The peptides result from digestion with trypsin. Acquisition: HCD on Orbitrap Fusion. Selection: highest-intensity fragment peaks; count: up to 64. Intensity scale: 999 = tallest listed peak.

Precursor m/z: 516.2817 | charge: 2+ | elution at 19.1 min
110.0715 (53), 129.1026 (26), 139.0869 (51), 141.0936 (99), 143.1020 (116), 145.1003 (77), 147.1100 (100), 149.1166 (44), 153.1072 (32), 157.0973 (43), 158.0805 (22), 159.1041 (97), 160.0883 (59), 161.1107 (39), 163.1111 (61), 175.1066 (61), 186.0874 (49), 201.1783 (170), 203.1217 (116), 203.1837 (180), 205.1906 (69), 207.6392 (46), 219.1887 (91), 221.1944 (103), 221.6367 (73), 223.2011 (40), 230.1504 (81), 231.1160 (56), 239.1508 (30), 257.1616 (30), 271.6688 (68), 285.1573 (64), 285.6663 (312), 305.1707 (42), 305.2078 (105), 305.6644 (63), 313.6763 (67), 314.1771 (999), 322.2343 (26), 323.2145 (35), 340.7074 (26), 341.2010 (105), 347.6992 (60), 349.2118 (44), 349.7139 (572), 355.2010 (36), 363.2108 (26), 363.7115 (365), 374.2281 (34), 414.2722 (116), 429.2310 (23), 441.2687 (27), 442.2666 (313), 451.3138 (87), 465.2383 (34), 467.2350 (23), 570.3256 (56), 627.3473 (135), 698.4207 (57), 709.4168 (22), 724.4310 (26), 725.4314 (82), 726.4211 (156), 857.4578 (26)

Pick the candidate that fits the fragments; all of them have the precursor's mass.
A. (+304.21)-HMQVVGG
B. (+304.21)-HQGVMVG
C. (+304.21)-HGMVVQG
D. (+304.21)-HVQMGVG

B ((+304.21)-HQGVMVG).

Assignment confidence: 90%
Fragment assignments: 110.0715 (imm H) | 157.0973 (y2-H2O) | 175.1066 (y2) | 305.2078 (whole tag) | 355.2010 (b4-NH3^2) | 363.7115 (b4^2) | 414.2722 (a1) | 429.2310 (b5^2) | 442.2666 (b1) | 570.3256 (b2) | 627.3473 (b3) | 698.4207 (a4) | 726.4211 (b4) | 857.4578 (b5)